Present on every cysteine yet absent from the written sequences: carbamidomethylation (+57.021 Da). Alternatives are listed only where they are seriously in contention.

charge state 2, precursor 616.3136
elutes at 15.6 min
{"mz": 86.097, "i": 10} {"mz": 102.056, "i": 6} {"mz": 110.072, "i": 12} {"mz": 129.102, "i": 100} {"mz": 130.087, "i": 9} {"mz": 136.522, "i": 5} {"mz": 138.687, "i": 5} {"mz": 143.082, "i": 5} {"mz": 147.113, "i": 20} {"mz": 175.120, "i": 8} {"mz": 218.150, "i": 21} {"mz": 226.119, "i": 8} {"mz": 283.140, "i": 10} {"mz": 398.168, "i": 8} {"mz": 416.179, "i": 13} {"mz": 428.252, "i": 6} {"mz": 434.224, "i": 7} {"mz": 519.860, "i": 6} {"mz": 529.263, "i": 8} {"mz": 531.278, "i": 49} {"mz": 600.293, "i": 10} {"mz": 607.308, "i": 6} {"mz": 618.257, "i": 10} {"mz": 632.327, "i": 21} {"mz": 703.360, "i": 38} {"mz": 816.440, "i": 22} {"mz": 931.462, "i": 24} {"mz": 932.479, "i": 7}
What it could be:
  GDKDLATPSEAK, probability 99%
PTMs: none | Error: +2.8 ppm | Backbone bonds with an ion: 8 of 11 | Protein match: Ras-responsive element-binding protein 1 (RREB1, Q92766) | Protein positions: 946-957 | Organism: Homo sapiens | Order not shown by the fragments: G1-K3, S9-E10
Fragment assignments: 86.097 = immonium L/I | 102.056 = immonium E | 129.102 = y1-H2O | 130.087 = y1-NH3 | 147.113 = y1 | 218.150 = y2 | 283.140 = b3-H2O | 398.168 = b4-H2O | 416.179 = b4 | 428.252 = internal KDLA | 434.224 = y4 | 529.263 = b5 | 531.278 = y5 | 600.293 = b6 | 607.308 = p-H2O²⁺ | 632.327 = y6 | 703.360 = y7 | 816.440 = y8 | 931.462 = y9

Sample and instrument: Organism(s): Homo sapiens. The protease used was trypsin. The spectra were recorded with HCD fragmentation.